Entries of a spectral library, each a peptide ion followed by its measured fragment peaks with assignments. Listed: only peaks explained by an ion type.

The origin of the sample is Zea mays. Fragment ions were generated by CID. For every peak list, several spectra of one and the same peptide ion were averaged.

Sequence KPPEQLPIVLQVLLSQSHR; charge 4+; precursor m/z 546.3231
440.280 13 internal VLQV
452.236 17 b(4)
525.288 30 y(9)-18^2+
580.302 67 b(5)
590.835 32 y(10)^2+
614.291 84 y(5)
650.412 34 internal PIVLQV
693.385 86 b(6)
727.382 55 y(6)
745.433 55 y(13)^2+
840.453 100 y(7)
903.515 44 b(8)
939.529 44 y(8)
1067.581 11 y(9)
Match probability: 99%

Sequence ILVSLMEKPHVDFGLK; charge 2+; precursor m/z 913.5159
227.171 48 b(2)
317.212 18 y(3)
464.280 79 y(4)
498.363 29 a(5)
508.341 18 b(5)-18
526.351 76 b(5)
576.314 18 y(10)-18^2+
576.803 32 y(10)-17^2+
596.273 24 internal PHVDF
639.398 45 b(6)-18
657.396 22 b(6)
673.348 20 b(12)-17^2+
678.369 16 y(6)
750.893 33 y(13)^2+
768.417 53 b(7)-18
783.904 80 b(14)^2+
786.427 15 b(7)
800.426 100 y(14)^2+
895.480 44 y(8)-17
905.009 20 p-17^2+
1169.634 32 y(10)
1300.672 19 y(11)
Match probability: 99%

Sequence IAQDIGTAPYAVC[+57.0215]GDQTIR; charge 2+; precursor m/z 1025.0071
313.185 17 b(3)
389.244 15 y(3)
428.208 35 b(4)
513.293 18 a(5)
517.301 17 y(4)
524.265 14 b(5)-17
541.289 54 b(5)
598.316 16 b(6)
640.308 13 y(11)^2+
681.354 16 b(7)-18
682.337 18 b(7)-17
689.341 8 y(6)
699.356 23 b(7)
752.386 28 b(8)-18
770.395 100 b(8)
849.382 40 y(7)
948.434 12 y(8)
1013.494 10 b(10)-17
1015.989 25 p-18^2+
1019.479 12 y(9)
1030.508 5 b(10)
1101.537 13 b(11)
1200.619 10 b(12)
1279.597 49 y(11)
1350.628 13 y(12)
1508.714 16 y(14)
Match probability: 99%

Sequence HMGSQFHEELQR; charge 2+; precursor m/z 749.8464
269.102 40 b(2)
416.247 24 y(3)
541.212 54 b(5)
615.786 87 y(10)^2+
674.335 24 y(5)
681.305 100 y(11)^2+
688.273 41 b(6)
740.841 84 p-18^2+
741.327 94 p-17^2+
741.820 64 p-17^2+ isotope
811.399 71 y(6)
958.442 34 y(7)
1083.400 21 b(9)
1173.551 33 y(9)
1230.562 98 y(10)
1361.621 36 y(11)
Match probability: 99%